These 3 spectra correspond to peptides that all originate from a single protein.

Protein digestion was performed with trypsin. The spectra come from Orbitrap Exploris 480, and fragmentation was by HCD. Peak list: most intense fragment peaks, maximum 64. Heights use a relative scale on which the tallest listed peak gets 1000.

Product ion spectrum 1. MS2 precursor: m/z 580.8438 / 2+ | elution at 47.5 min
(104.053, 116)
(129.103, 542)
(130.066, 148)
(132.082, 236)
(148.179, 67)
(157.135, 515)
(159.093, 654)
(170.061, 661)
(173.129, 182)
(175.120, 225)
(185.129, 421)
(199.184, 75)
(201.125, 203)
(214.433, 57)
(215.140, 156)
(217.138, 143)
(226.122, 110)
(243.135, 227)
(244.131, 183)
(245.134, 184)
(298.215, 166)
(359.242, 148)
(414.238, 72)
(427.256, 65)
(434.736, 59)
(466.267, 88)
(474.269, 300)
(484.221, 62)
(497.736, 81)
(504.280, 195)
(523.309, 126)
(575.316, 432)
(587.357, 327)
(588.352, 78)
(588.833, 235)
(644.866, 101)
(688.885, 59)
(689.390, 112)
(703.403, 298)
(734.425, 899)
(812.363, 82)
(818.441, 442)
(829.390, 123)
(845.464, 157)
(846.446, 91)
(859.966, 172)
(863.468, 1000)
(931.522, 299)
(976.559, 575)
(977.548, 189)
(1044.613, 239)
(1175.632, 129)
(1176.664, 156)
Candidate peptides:
1) ALIEFLDALR: 99%
Peaks accounted for: a2 at 157.135 | y1 at 175.120 | b2 at 185.129 | b3 at 298.215 | y3 at 359.242 | b4 at 427.256 | y4 at 474.269 | y5 at 587.357 | y6 at 734.425 | y7-H2O at 845.464 | y7-NH3 at 846.446 | y7 at 863.468 | y8 at 976.559
Further peaks fit a co-eluting peptide: WADKVGGDISIMLLDKASLER/4 at m/z 580.07, with y4 at 504.280 | y5 at 575.316 | y7 at 818.441 | b8 at 829.390 | y8 at 931.522 | y9 at 1044.613

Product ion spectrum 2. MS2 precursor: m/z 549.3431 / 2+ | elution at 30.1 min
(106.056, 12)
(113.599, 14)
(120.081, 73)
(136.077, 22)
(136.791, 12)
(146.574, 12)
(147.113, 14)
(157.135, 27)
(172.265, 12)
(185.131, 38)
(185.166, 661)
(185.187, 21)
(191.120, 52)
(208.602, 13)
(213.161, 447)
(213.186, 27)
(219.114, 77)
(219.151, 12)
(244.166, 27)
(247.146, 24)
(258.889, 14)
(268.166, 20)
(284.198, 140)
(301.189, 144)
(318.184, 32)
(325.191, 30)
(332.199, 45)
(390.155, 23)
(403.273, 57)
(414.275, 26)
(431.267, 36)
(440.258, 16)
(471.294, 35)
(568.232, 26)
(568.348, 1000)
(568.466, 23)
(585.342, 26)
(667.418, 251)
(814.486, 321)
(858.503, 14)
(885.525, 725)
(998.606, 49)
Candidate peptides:
1) VLAFVPGIGPK: 99%
Peaks accounted for: immonium F at 120.081 | y1 at 147.113 | int(LA-CO) at 157.135 | int(LA) at 185.131 | a2 at 185.166 | int(AF-CO) at 191.120 | b2 at 213.161 | int(AF) at 219.114 | int(FV-CO) at 219.151 | y2 at 244.166 | int(FV) at 247.146 | int(PGI) at 268.166 | b3 at 284.198 | y3 at 301.189 | int(AFV) at 318.184 | int(PGIG) at 325.191 | int(LAF) at 332.199 | a4 at 403.273 | y4 at 414.275 | b4 at 431.267 | y5 at 471.294 | y6 at 568.348 | y7 at 667.418 | y8 at 814.486 | y9 at 885.525 | y10 at 998.606

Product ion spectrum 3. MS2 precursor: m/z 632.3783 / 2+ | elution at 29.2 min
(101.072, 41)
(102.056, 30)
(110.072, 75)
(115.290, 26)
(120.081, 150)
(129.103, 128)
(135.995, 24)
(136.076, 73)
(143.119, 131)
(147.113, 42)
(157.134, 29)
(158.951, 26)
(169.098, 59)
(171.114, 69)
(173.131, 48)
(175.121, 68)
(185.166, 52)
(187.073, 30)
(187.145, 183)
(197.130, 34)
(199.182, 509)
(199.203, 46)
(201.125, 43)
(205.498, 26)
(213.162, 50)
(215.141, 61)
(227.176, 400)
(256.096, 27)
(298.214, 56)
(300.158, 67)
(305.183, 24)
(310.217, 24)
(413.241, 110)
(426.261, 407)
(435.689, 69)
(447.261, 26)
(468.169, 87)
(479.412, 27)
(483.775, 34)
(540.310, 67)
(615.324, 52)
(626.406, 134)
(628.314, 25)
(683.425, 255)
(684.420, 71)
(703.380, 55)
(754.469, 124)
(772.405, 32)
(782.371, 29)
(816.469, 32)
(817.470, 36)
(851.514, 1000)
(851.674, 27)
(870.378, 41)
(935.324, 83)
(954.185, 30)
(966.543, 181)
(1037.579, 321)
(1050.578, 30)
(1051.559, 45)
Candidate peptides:
1) LLADPAGPGALIR: 99%
Peaks accounted for: int(PA) at 169.098 | y1 at 175.121 | int(AD) at 187.073 | a2 at 199.182 | b2 at 227.176 | b3 at 298.214 | int(LAD) at 300.158 | b4 at 413.241 | y9²⁺ at 426.261 | y10²⁺ at 483.775 | y6 at 626.406 | y7 at 683.425 | y8 at 754.469 | y9 at 851.514 | y10 at 966.543 | y11 at 1037.579

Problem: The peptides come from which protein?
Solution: DNA 3'-5' helicase (C3Y92_16885, A0A4P6HNJ3, Solidesulfovibrio carbinolicus).

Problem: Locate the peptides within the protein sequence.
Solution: LLADPAGPGALIR (205-217), VLAFVPGIGPK (415-425), ALIEFLDALR (454-463).

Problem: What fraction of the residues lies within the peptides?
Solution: In residues: 34 of 738, or 5%.